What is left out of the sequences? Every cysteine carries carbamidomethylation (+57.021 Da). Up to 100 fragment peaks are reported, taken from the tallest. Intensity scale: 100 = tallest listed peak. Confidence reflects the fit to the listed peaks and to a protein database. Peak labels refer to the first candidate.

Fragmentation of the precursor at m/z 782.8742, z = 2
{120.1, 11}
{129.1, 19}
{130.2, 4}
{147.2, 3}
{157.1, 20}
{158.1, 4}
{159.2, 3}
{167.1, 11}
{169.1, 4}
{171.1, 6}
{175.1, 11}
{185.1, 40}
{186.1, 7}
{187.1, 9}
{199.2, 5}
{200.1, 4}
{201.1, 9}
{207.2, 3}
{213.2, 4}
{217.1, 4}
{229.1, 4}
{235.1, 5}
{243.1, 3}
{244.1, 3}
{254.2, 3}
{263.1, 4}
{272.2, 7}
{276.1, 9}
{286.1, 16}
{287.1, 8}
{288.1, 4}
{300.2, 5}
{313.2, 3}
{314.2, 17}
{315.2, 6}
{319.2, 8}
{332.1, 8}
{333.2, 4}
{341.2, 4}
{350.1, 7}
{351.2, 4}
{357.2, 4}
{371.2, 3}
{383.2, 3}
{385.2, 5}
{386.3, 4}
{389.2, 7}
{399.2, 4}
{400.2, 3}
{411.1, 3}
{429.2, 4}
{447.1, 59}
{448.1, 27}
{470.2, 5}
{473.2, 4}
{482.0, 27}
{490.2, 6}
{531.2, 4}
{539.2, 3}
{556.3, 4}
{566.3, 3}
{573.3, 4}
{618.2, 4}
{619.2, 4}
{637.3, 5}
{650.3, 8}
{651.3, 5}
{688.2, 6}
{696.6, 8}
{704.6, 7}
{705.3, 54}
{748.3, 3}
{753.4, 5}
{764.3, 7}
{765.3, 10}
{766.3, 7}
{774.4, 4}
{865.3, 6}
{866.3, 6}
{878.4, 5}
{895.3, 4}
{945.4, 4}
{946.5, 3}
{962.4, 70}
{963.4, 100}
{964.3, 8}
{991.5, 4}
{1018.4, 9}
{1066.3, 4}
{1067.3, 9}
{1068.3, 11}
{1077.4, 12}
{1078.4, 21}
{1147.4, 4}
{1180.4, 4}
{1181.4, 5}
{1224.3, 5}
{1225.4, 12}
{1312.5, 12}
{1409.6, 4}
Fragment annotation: 175.1 y1 +R | 276.1 y2 +T | 389.2 y3 +I | 490.2 y4 +T | 650.3 y5 +C | 764.3 y6 +N | 962.4 y8 +PT | 482.0 y8^2 | 1077.4 y9 +D | 539.2 y9^2 | 705.3 y12^2 +PSF | 157.1 b2 +GV | 254.2 b3 +P | 341.2 b4 +S | 371.2 y3-H2O | 470.2 b5-H2O | 129.1 a2 | 313.2 a4 | 120.1 F immonium
Peptide matches:
  GVPSFDPTNCTITR	99%
Elemental formula: C66H105N19O23S
Theoretical neutral mass: 1563.7351 Da
Intensity explained: 29%
Source protein: Virion structural protein (SPN3US_0142, G5DEN5)
Protein's organism: Salmonella phage
Observed mass: 1563.734 Da
Residues the ladder does not order: G1-V2, P7-T8

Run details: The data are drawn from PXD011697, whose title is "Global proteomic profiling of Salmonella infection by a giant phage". The sample comes from Salmonella phage SPN3US. Recorded for this sample: material: cells; medium: M9CA medium with glucose. Digest: trypsin. The mass spectrometer was Orbitrap Fusion Lumos. MS2 resolution: low (0.5 m/z tolerance).